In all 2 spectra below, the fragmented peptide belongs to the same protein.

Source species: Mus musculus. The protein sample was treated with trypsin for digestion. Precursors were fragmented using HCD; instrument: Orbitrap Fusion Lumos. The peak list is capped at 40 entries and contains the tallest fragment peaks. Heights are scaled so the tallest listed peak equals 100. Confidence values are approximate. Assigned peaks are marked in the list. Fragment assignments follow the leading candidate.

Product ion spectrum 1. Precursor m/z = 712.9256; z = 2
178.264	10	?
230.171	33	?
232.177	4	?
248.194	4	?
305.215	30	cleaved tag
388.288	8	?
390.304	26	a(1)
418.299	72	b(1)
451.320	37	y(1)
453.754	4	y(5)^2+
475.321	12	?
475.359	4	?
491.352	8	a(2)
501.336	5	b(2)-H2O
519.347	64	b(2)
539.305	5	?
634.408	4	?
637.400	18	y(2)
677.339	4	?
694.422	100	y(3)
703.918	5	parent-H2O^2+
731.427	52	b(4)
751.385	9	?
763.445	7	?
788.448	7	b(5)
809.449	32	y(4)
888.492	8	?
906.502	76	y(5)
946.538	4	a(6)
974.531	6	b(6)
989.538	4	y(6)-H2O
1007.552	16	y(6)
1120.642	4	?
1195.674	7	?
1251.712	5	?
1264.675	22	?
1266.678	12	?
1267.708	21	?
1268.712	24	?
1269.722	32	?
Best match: (tmtpro)-LTPN(deam)GWK(tmtpro)
Confidence: 99%

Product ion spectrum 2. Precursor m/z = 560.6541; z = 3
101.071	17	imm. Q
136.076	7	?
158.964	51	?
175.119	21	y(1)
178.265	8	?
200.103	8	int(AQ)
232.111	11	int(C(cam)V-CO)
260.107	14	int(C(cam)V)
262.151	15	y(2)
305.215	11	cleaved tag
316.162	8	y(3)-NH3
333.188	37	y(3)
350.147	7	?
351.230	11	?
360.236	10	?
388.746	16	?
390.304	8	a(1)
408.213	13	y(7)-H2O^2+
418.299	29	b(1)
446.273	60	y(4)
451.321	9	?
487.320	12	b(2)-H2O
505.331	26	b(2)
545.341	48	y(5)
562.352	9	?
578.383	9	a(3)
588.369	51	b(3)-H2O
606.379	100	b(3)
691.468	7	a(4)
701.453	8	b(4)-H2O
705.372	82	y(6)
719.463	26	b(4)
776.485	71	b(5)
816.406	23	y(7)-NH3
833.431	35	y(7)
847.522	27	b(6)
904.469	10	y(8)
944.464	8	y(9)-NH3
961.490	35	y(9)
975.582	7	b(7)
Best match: (tmtpro)-LSTLGAQC(cam)VIASR
Confidence: 99%

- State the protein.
  2,4-dienoyl-CoA reductase [(3E)-enoyl-CoA-producing], mitochondrial (Decr1, Q9CQ62).

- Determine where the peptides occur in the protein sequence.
  LSTLGAQCVIASR (79-91), LTPNGWK (156-162).

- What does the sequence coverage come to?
  The protein has 335 residues and they cover 20 of them (6%).